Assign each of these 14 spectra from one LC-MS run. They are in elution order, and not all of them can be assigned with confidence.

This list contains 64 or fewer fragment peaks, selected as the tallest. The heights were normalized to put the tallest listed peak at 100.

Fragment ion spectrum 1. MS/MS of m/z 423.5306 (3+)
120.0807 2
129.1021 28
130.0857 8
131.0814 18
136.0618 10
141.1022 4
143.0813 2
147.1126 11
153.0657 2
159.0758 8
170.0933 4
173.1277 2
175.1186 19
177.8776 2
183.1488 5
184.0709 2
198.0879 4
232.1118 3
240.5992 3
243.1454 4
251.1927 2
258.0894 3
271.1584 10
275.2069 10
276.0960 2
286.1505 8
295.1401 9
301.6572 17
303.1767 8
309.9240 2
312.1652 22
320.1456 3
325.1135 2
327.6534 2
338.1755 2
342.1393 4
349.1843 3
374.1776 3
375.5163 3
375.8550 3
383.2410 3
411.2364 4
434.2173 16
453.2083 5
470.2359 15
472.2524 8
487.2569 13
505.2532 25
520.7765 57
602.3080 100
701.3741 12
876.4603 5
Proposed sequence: SAS(+79.97)NKVPAMQR
ID confidence: probable
Other possibilities: S(+79.97)ASNKVPAMQR [outside chance]
Positional isomers that this scan does not fully resolve.
Mass error: -3.5 ppm
Backbone bonds with an ion: 7 of 10
Protein: Zinc finger protein ZFPM2 (ZFPM2, Q8WW38)
Protein positions: 721-731
What each peak is, taking the likeliest candidate: 131.0814 is a(2); 159.0758 is b(2); 175.1186 is y(1); 243.1454 is int NK; 276.0960 is b(5)-NH3 2+; 286.1505 is y(2)-NH3; 301.6572 is y(5) 2+; 303.1767 is y(2); 342.1393 is b(4)-H3PO4; 434.2173 is y(3); 470.2359 is b(5)-H3PO4; 505.2532 is y(4); 602.3080 is y(5); 701.3741 is y(6)

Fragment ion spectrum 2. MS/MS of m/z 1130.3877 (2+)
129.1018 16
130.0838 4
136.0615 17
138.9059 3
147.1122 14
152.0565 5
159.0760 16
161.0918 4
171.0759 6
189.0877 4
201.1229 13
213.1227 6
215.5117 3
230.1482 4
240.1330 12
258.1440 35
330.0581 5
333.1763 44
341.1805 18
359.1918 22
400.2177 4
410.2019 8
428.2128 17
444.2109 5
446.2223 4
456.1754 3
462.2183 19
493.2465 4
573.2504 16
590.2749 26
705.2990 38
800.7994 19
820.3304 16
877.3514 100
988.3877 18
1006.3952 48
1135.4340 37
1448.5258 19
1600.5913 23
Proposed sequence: TGVTSTS(+79.97)DS(+79.97)EEEGDDQEGEK
ID confidence: uncertain
Other possibilities: TGVTST(+79.97)SDS(+79.97)EEEGDDQEGEK [outside chance]; TGVTST(+79.97)S(+79.97)DSEEEGDDQEGEK [outside chance]
Positional isomers that this scan does not fully resolve.
Protein: PC4 and SFRS1-interacting protein (PSIP1, O75475)
Protein positions: 267-286
What each peak is, taking the likeliest candidate: 129.1018 is y(1)-H2O; 130.0838 is y(1)-NH3; 147.1122 is y(1); 159.0760 is b(2); 161.0918 is int TS-CO; 171.0759 is int TS-H2O; 189.0877 is int TS; 201.1229 is int VT; 230.1482 is a(3); 240.1330 is b(3)-H2O; 258.1440 is b(3); 333.1763 is y(3); 341.1805 is b(4)-H2O; 359.1918 is b(4); 428.2128 is b(5)-H2O; 444.2109 is y(4)-H2O; 446.2223 is b(5); 462.2183 is y(4); 573.2504 is y(5)-NH3; 590.2749 is y(5); 705.2990 is y(6); 820.3304 is y(7); 877.3514 is y(8); 988.3877 is y(9)-H2O; 1006.3952 is y(9); 1135.4340 is y(10); 1448.5258 is y(13)-H3PO4

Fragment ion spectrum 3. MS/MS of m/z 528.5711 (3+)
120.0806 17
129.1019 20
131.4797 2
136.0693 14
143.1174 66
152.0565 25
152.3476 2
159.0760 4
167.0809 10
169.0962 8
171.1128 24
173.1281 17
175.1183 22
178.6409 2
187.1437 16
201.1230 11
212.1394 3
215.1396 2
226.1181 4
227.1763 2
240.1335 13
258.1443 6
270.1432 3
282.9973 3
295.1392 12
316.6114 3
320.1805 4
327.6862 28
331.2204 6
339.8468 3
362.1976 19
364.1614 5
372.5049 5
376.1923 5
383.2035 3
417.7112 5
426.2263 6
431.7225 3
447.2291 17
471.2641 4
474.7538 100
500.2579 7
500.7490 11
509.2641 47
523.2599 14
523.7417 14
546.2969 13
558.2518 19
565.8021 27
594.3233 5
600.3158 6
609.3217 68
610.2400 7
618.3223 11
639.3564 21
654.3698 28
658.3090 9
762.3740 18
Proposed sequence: GLSLS(+79.97)PQS(+79.97)PPERR
ID confidence: secure
Mass error: +0.6 ppm
Backbone bonds with an ion: 6 of 12
Protein: Treslin (TICRR, Q7Z2Z1)
Protein positions: 1426-1438
What each peak is: 143.1174 is a(2); 171.1128 is b(2); 173.1281 is int LS-CO; 175.1183 is y(1); 201.1230 is int LS; 226.1181 is int PQ; 240.1335 is b(3)-H2O; 258.1443 is b(3); 327.6862 is y(5) 2+; 331.2204 is y(2); 362.1976 is y(6)-H3PO4 2+; 383.2035 is int PER; 426.2263 is y(7)-H3PO4 2+; 474.7538 is y(8)-H3PO4 2+; 523.7417 is y(8) 2+; 558.2518 is y(9)-H3PO4 2+; 654.3698 is y(5); 658.3090 is y(11)-H3PO4 2+

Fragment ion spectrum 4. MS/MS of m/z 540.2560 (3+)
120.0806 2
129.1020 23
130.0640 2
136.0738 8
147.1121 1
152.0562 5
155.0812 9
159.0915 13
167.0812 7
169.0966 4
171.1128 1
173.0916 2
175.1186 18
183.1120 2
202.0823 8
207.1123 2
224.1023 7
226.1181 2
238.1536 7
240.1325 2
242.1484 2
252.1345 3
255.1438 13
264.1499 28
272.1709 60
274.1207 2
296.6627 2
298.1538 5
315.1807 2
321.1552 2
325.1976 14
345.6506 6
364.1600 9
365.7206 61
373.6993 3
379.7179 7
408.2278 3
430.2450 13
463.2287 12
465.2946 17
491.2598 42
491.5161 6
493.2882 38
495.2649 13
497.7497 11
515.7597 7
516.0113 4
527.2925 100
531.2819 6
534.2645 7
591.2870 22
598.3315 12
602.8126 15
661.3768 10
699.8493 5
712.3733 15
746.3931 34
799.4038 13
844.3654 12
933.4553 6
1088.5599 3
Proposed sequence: SS(+79.97)PGAVAGLSNAPGTPR
ID confidence: favoured
Other possibilities: S(+79.97)SPGAVAGLSNAPGTPR [outside chance]
Positional isomers that this scan does not fully resolve.
Protein: Single-stranded DNA-binding protein 4 (SSBP4, Q9BWG4)
Protein positions: 341-357
What each peak is, taking the likeliest candidate: 175.1186 is y(1); 207.1123 is y(4)-NH3 2+; 226.1181 is int PGA; 242.1484 is int AVA; 255.1438 is y(2)-NH3; 264.1499 is y(5) 2+; 272.1709 is y(2); 527.2925 is y(5); 598.3315 is y(6); 712.3733 is y(7); 799.4038 is y(8)

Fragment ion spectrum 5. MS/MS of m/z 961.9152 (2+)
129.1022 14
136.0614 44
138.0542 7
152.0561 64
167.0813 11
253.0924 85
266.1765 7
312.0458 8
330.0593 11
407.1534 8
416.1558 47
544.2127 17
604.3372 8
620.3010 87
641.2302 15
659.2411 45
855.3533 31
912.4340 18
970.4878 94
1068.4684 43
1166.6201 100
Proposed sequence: DHYQDPVPGIT(+79.97)PSSSSR
ID confidence: probable
Mass error: -2.5 ppm
Backbone bonds with an ion: 6 of 16
Protein: Transcription elongation factor SPT6 (SUPT6H, Q7KZ85)
Protein positions: 1513-1529
What each peak is: 253.0924 is b(2); 407.1534 is int YQD; 416.1558 is b(3); 544.2127 is b(4); 620.3010 is y(6); 641.2302 is b(5)-H2O; 659.2411 is b(5); 855.3533 is b(7); 970.4878 is y(10)-H3PO4; 1068.4684 is y(10); 1166.6201 is y(12)-H3PO4

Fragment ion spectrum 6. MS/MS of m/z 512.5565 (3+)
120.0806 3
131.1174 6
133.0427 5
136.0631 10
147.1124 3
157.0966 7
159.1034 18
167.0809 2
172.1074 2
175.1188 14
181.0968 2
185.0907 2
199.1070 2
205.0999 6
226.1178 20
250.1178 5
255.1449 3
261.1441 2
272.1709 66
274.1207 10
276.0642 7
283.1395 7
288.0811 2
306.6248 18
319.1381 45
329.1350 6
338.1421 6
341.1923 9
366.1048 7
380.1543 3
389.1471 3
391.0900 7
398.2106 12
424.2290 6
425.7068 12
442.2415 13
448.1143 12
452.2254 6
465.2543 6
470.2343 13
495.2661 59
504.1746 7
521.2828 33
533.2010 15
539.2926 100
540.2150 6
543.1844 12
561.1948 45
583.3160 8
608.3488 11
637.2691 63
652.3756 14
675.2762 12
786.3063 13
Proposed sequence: LC(+57.02)DDGPQLPTS(+79.97)PR
ID confidence: secure
Mass error: -0.7 ppm
Backbone bonds with an ion: 9 of 12
Protein: Vinexin (SORBS3, O60504)
Protein positions: 520-532
What each peak is: 133.0427 is immonium C(cam); 175.1188 is y(1); 181.0968 is int PT-H2O; 199.1070 is int PT; 226.1178 is int PQ; 255.1449 is y(2)-NH3; 272.1709 is y(2); 274.1207 is b(2); 276.0642 is int C(+57.02)D; 283.1395 is int GPQ; 288.0811 is int DDG; 319.1381 is y(5) 2+; 341.1923 is y(3)-H3PO4; 366.1048 is int PTS(+79.97); 389.1471 is b(3); 391.0900 is int C(+57.02)DD; 442.2415 is y(4)-H3PO4; 448.1143 is int C(+57.02)DDG; 504.1746 is b(4); 533.2010 is a(5); 539.2926 is y(5)-H3PO4; 540.2150 is y(4); 543.1844 is b(5)-H2O; 561.1948 is b(5); 637.2691 is y(5); 652.3756 is y(6)-H3PO4; 786.3063 is b(7)

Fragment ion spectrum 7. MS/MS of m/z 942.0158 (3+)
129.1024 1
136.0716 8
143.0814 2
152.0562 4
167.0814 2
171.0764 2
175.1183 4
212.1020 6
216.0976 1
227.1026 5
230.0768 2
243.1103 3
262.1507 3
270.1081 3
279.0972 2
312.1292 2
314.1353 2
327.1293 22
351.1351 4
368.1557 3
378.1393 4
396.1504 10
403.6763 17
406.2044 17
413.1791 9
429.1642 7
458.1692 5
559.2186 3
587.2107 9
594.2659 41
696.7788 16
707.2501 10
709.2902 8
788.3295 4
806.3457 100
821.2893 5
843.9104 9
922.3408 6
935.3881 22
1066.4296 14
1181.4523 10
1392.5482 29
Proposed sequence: QNST(+79.97)PESDYDNTPNDMEPDGMGSSR
ID confidence: uncertain
Other possibilities: QNS(+79.97)TPESDYDNTPNDMEPDGMGSSR [outside chance]; QNSTPES(+79.97)DYDNTPNDMEPDGMGSSR [outside chance]; QNSTPESDYDNT(+79.97)PNDMEPDGMGSSR [outside chance]
Positional isomers that this scan does not fully resolve.
Protein: ARF GTPase-activating protein GIT2 (GIT2, Q14161)
Protein positions: 584-608
What each peak is, taking the likeliest candidate: 175.1183 is y(1); 212.1020 is int PN; 216.0976 is int NT; 227.1026 is int PE; 230.0768 is int DN; 243.1103 is b(2); 262.1507 is y(2); 270.1081 is int PDG; 279.0972 is int DY; 312.1292 is b(3)-H2O; 314.1353 is int PES; 327.1293 is int PND; 403.6763 is y(8) 2+; 406.2044 is y(4); 413.1791 is b(4)-H3PO4; 429.1642 is int PESD; 458.1692 is int PNDM; 587.2107 is int PNDME; 594.2659 is y(6); 696.7788 is y(13) 2+; 707.2501 is int PESDYD; 709.2902 is y(7); 788.3295 is y(8)-H2O; 806.3457 is y(8); 935.3881 is y(9); 1066.4296 is y(10); 1181.4523 is y(11); 1392.5482 is y(13)

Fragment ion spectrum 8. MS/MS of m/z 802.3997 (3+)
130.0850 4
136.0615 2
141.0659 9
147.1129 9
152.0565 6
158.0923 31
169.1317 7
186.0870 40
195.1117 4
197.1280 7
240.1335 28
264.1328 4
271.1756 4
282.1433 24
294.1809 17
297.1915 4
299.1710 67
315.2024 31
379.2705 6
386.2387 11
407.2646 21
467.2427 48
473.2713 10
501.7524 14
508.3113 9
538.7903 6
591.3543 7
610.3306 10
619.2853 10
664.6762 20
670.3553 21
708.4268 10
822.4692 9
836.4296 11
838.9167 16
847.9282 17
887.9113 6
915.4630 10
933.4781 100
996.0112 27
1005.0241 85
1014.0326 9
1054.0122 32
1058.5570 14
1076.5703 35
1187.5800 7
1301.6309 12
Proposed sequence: NALPPVLTTVNGQS(+79.97)PPEHSAPAK
ID confidence: secure
Mass error: -0.6 ppm
Backbone bonds with an ion: 9 of 22
Protein: La-related protein 1 (LARP1, Q6PKG0)
Protein positions: 130-152
What each peak is: 130.0850 is y(1)-NH3; 147.1129 is y(1); 158.0923 is a(2); 169.1317 is int PV-CO; 186.0870 is b(2); 195.1117 is int PP; 197.1280 is int PV; 240.1335 is int APA; 271.1756 is a(3); 282.1433 is b(3)-NH3; 294.1809 is int PPV; 297.1915 is y(3)-H2O; 299.1710 is b(3); 315.2024 is y(3); 386.2387 is y(4); 407.2646 is int LPPV; 467.2427 is y(9) 2+; 473.2713 is y(5); 501.7524 is y(10)-H3PO4 2+; 508.3113 is int PPVLT; 610.3306 is y(6); 619.2853 is int PPEHSA; 836.4296 is y(8); 915.4630 is y(9)-H2O; 933.4781 is y(9); 1005.0241 is y(20)-H3PO4 2+; 1054.0122 is y(20) 2+; 1187.5800 is y(12)-H3PO4; 1301.6309 is y(13)-H3PO4

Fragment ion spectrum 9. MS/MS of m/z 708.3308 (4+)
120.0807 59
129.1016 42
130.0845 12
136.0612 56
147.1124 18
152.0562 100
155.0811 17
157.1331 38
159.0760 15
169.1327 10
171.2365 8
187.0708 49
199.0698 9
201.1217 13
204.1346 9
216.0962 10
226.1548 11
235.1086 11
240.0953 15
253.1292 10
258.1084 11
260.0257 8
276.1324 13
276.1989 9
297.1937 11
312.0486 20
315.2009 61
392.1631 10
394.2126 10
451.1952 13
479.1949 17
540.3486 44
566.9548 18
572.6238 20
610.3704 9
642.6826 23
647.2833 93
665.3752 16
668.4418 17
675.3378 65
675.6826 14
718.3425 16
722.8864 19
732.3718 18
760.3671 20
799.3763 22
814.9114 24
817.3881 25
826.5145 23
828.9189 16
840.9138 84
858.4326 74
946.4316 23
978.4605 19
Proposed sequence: SPM(+15.99)FPALGEASS(+79.97)DDDLFQSAKPKPAK
ID confidence: probable
Other possibilities: SPM(+15.99)FPALGEAS(+79.97)SDDDLFQSAKPKPAK [outside chance]
Positional isomers that this scan does not fully resolve.
Mass error: +0.3 ppm
Backbone bonds with an ion: 12 of 25
What each peak is, taking the likeliest candidate: 120.0807 is immonium F; 129.1016 is y(1)-H2O; 130.0845 is y(1)-NH3; 147.1124 is y(1); 159.0760 is int AS; 187.0708 is int GE; 201.1217 is y(2)-NH3; 216.0962 is int QS; 226.1548 is int KP; 240.0953 is int GEA-H2O; 258.1084 is int GEA; 276.1324 is int FQ; 297.1937 is y(3)-H2O; 315.2009 is y(3); 392.1631 is int PM(+15.99)F; 479.1949 is b(4); 540.3486 is y(5); 647.2833 is b(6); 665.3752 is y(12) 2+; 668.4418 is y(6); 722.8864 is y(13) 2+; 732.3718 is a(7); 760.3671 is b(7); 799.3763 is b(8)-H2O; 814.9114 is y(15)-H3PO4 2+; 817.3881 is b(8); 826.5145 is y(8); 858.4326 is y(16)-H3PO4 2+; 946.4316 is b(9)

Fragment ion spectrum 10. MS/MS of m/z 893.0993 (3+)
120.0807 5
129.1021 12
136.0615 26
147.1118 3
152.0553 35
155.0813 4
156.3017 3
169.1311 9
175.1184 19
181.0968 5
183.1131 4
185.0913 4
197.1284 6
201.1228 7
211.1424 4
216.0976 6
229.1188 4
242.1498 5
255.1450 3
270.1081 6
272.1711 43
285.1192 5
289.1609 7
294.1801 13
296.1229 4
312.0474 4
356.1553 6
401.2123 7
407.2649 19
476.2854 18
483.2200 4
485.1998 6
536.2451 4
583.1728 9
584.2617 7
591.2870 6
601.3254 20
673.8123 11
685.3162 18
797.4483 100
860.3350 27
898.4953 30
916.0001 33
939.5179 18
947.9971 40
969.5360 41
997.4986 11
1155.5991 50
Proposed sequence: TNS(+79.97)AEVTPPVLSVM(+15.99)GEATPVSIEPR
ID confidence: probable
Mass error: +1.6 ppm
Backbone bonds with an ion: 11 of 24
Protein: Mitotic deacetylase-associated SANT domain protein (MIDEAS, Q6PJG2)
Protein positions: 698-722
What each peak is: 169.1311 is int PV-CO; 175.1184 is y(1); 183.1131 is int VT-H2O; 197.1284 is int PV; 201.1228 is int VT; 216.0976 is b(2); 229.1188 is int EV; 255.1450 is y(2)-NH3; 272.1711 is y(2); 285.1192 is b(3)-H3PO4; 294.1801 is int PPV; 356.1553 is b(4)-H3PO4; 401.2123 is y(3); 407.2649 is int PPVL; 485.1998 is b(5)-H3PO4; 583.1728 is b(5); 584.2617 is b(6)-H3PO4; 601.3254 is y(5); 685.3162 is b(7)-H3PO4; 797.4483 is y(7); 898.4953 is y(8); 916.0001 is y(18)-CH4SO 2+; 947.9971 is y(18) 2+; 969.5360 is y(9); 1155.5991 is y(11)

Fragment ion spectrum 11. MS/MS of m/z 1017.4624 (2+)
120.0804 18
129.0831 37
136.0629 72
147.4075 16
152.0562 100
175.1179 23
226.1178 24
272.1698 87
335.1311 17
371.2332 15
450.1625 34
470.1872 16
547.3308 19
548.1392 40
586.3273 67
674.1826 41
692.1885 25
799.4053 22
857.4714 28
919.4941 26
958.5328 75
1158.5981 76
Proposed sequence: (-17.03)-QPS(+79.97)GDSGLAAETSAISQVPR
ID confidence: probable
Mass error: -0.0 ppm
Backbone bonds with an ion: 9 of 19
Protein: Isoform 2 of B-cell CLL/lymphoma 7 protein family member A (BCL7A, Q4VC05-2)
Protein positions: 171-190
What each peak is: 175.1179 is y(1); 272.1698 is y(2); 335.1311 is b(4)-H3PO4; 371.2332 is y(3); 450.1625 is b(5)-H3PO4; 548.1392 is b(5); 586.3273 is y(5); 674.1826 is b(7)-H2O; 692.1885 is b(7); 857.4714 is y(8); 958.5328 is y(9); 1158.5981 is y(11)

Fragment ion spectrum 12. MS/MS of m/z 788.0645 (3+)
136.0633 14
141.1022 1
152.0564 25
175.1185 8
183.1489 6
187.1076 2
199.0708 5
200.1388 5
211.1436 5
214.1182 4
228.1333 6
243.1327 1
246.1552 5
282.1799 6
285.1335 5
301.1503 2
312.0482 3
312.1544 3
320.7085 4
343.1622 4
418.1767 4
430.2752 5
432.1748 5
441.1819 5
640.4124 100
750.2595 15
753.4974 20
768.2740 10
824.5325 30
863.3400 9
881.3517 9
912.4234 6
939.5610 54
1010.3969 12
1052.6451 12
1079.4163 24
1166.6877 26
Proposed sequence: HFSS(+79.97)AGTIESVNLDAIPLAIAR
ID confidence: uncertain
Other possibilities: HFS(+79.97)SAGTIESVNLDAIPLAIAR [uncertain]
Positional isomers that this scan does not fully resolve.
Protein: Capping protein-inhibiting regulator of actin dynamics (CRACD, Q6ZU35)
Protein positions: 130-151
What each peak is, taking the likeliest candidate: 175.1185 is y(1); 183.1489 is int IP-CO; 187.1076 is int SV; 200.1388 is int NL-CO; 211.1436 is int IP; 214.1182 is int VN; 228.1333 is int NL; 243.1327 is int IE; 246.1552 is y(2); 282.1799 is int AIP; 285.1335 is b(2); 301.1503 is int SVN; 320.7085 is y(6) 2+; 343.1622 is int NLD; 430.2752 is y(4); 432.1748 is b(8)-H2O 2+; 441.1819 is b(8) 2+; 640.4124 is y(6); 750.2595 is b(7)-H2O; 753.4974 is y(7); 768.2740 is b(7); 824.5325 is y(8); 863.3400 is b(8)-H2O; 881.3517 is b(8); 912.4234 is b(9)-H3PO4; 939.5610 is y(9); 1010.3969 is b(9); 1052.6451 is y(10); 1079.4163 is b(10)-H2O; 1166.6877 is y(11)

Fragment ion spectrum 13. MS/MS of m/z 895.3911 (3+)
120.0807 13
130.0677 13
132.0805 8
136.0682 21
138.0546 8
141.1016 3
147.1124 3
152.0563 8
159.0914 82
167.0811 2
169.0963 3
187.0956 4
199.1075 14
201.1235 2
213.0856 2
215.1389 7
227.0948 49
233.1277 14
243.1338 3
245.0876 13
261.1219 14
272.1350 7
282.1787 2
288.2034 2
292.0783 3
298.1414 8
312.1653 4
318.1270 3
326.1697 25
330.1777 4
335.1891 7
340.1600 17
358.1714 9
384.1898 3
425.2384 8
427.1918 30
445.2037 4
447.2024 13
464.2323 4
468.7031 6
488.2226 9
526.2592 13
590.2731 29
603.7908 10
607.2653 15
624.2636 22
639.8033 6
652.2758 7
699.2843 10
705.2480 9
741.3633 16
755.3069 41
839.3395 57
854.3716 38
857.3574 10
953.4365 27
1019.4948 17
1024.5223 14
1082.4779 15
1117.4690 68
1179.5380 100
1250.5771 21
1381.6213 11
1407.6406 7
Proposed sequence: RDS(+79.97)FIGTPYWMAPEVVMC(+57.02)ETSK
ID confidence: secure
Mass error: -0.3 ppm
Backbone bonds with an ion: 15 of 21
Protein: STE20-like serine/threonine-protein kinase (SLK, Q9H2G2)
Protein positions: 187-208
What each peak is: 120.0807 is immonium F; 141.1016 is int AP-CO; 147.1124 is y(1); 159.0914 is y(3)-H2O 2+; 169.0963 is int AP; 199.1075 is int TP; 233.1277 is int PY-CO; 261.1219 is int PY; 272.1350 is b(2); 292.0783 is int MC(+57.02); 298.1414 is int APE; 318.1270 is int WM; 326.1697 is int PEV; 335.1891 is y(3); 425.2384 is int PEVV; 447.2024 is y(4)-NH3; 464.2323 is y(4); 468.7031 is b(8)-H2O 2+; 488.2226 is b(4)-H3PO4; 590.2731 is y(10) 2+; 624.2636 is y(5); 652.2758 is b(10) 2+; 699.2843 is b(5); 755.3069 is y(6); 839.3395 is b(7)-H2O; 854.3716 is y(7); 857.3574 is b(7); 953.4365 is y(8); 1019.4948 is b(9)-H3PO4; 1082.4779 is y(9); 1117.4690 is b(9); 1179.5380 is y(10); 1250.5771 is y(11); 1381.6213 is y(12); 1407.6406 is b(12)-H3PO4

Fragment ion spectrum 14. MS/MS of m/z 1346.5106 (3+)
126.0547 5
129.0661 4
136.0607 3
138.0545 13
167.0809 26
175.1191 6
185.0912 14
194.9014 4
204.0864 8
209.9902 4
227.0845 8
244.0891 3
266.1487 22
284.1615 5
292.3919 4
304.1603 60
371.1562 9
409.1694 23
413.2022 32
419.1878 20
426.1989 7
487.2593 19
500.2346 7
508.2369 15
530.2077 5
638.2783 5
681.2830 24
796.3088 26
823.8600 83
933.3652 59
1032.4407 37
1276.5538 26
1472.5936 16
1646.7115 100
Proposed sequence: (+42.01)-AEPSVESSS(+79.97)PGGSATS(+79.97)DDHEFDPSADMLVHDFDDER
ID confidence: outside chance
Other possibilities: (+42.01)-AEPSVESSS(+79.97)PGGS(+79.97)ATSDDHEFDPSADMLVHDFDDER [outside chance]; (+42.01)-AEPS(+79.97)VESSSPGGSATS(+79.97)DDHEFDPSADMLVHDFDDER [outside chance]; (+42.01)-AEPS(+79.97)VESSSPGGS(+79.97)ATSDDHEFDPSADMLVHDFDDER [outside chance]
Positional isomers that this scan does not fully resolve.
What each peak is, taking the likeliest candidate: 167.0809 is int PS-H2O; 175.1191 is y(1); 185.0912 is int PS; 266.1487 is int PSV-H2O; 284.1615 is int PSV; 304.1603 is y(2); 371.1562 is int DPSA; 409.1694 is b(4)-H2O; 413.2022 is int EPSV; 419.1878 is y(3); 500.2346 is int PSVES; 508.2369 is b(5)-H2O; 681.2830 is y(5); 796.3088 is y(6); 823.8600 is y(14) 2+; 933.3652 is y(7); 1032.4407 is y(8); 1276.5538 is y(10); 1472.5936 is y(27)-H3PO4 2+; 1646.7115 is y(14)

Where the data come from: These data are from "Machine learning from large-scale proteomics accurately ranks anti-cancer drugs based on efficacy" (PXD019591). The specimen is from Homo sapiens. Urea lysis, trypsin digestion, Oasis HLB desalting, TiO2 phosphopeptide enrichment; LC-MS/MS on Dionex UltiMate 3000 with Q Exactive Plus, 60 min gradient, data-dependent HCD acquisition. Conditions of this sample: material: cancer cell line. Proteolysis: trypsin. Analysis was carried out on Q Exactive Plus.